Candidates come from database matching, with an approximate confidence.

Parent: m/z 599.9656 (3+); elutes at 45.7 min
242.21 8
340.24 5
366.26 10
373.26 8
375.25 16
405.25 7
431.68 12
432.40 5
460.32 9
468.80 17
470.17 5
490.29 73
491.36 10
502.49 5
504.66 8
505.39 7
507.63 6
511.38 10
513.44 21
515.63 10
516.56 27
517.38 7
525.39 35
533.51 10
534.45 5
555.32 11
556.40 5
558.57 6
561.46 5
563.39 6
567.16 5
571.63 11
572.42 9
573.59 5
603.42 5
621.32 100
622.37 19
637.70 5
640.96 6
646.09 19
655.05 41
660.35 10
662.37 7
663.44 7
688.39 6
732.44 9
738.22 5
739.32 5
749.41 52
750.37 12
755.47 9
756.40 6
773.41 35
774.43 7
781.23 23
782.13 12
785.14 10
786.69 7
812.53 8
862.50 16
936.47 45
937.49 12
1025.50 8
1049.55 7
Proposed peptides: {"DNSKNTLYLQMN(deam)SLR": "good"}
Theoretical neutral mass: 1796.8727 Da
Precursor error: +1.3 ppm
Share of listed intensity explained: 63%
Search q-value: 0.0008
Residues whose order the peaks leave open: D1-N2, S3-T6, S13-L14
Interpreted peaks: 375.25 -> y3+, 490.29 -> y4+, 621.32 -> y5+, 749.41 -> y6+, 862.50 -> y7+, 431.68 -> y7++, 1025.50 -> y8+, 513.44 -> y8++, 785.14 -> y13++, 660.35 -> b6+, 773.41 -> b7+, 936.47 -> b8+, 468.80 -> b8++, 1049.55 -> b9+, 525.39 -> b9++, 655.05 -> b11++, 812.53 -> b14++, 732.44 -> y12-H2O++ or y6-NH3+, 491.36 -> y4+ 13C, 622.37 -> y5+ 13C, 750.37 -> y6+ 13C, 774.43 -> b7+ 13C, 937.49 -> b8+ 13C

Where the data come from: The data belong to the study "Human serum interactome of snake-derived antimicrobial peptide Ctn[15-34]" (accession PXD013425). Source species: Homo sapiens. The study identifies human serum proteins that bind the snake-derived antimicrobial peptide Ctn[15-34], to understand its serum stability. Serum proteins were captured by affinity purification using a biotinylated Ahx-Ctn[15-34] bait, compared with control pull-downs, in triplicate. The sample: material: serum; extract: affinity purification. The digest was prepared with trypsin. Fragmentation: CID; instrument: LTQ Orbitrap Velos. Fragment masses are of low resolution, good to about 0.5 m/z.